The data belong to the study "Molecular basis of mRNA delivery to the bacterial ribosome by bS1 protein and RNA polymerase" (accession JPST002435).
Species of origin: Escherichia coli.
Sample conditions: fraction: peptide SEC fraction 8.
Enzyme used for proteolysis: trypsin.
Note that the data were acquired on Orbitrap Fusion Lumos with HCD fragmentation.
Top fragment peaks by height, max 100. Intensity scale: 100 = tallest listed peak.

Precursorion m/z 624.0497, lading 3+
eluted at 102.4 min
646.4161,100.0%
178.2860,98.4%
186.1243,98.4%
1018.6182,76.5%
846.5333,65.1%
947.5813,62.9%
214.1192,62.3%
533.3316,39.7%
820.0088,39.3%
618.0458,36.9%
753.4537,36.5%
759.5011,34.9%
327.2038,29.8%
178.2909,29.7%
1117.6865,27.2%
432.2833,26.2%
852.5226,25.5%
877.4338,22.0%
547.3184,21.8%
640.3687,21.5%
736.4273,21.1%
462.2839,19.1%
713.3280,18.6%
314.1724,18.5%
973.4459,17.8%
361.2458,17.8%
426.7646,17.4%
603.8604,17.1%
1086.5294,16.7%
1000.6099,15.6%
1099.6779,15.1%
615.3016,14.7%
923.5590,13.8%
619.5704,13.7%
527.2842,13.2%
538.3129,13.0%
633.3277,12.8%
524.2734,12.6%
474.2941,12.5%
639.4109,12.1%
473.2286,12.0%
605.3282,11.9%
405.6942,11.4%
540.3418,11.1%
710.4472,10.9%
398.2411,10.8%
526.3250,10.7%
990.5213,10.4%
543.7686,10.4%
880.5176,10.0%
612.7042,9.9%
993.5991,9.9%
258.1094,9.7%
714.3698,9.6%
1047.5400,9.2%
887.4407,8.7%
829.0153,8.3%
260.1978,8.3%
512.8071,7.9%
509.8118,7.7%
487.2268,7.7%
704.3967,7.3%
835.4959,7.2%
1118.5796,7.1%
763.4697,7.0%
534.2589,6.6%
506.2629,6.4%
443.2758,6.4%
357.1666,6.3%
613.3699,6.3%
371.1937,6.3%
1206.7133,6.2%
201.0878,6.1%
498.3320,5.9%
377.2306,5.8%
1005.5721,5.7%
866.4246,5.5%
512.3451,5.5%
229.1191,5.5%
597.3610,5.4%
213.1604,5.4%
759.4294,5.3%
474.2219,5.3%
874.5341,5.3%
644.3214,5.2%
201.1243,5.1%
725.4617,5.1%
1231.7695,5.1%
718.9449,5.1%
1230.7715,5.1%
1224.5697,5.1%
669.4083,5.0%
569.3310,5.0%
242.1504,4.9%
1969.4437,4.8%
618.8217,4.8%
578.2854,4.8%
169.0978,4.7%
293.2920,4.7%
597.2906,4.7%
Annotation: 260.1978 y2 | 361.2458 y3 | 432.2833 y4 | 533.3316 y5 | 646.4161 y6 | 759.5011 y7 | 846.5333 y8 | 947.5813 y9 | 474.2941 y9 2+ | 1018.6182 y10 | 509.8118 y10 2+ | 1117.6865 y11 | 1230.7715 y12 | 829.0153 y16 2+ | 214.1192 b2 | 327.2038 b3 | 398.2411 b4 | 527.2842 b5 | 640.3687 b6 | 753.4537 b7 | 852.5226 b8 | 923.5590 b9 | 1000.6099 y10-H2O | 1099.6779 y11-H2O | 763.4697 y15-H2O 2+ | 820.0088 y16-H2O 2+ | 736.4273 b7-NH3 | 835.4959 b8-NH3 | 1206.7133 b12-H2O | 186.1243 a2 | 725.4617 a7 | 618.0458 parent-H2O 3+ | 201.0878 internal AE | 201.1243 internal SL | 213.1604 internal VL | 314.1724 internal LAE | 1231.7695 y12 isotope
Peptide: NVLAELLVATSLLTATLK [0.99]
Elemental formula: C85H152N20O26 | Intensity explained: 59% | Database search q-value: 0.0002 | Observed mass: 1869.127 Da | Residues whose order the peaks leave open: N1-V2, L17-K18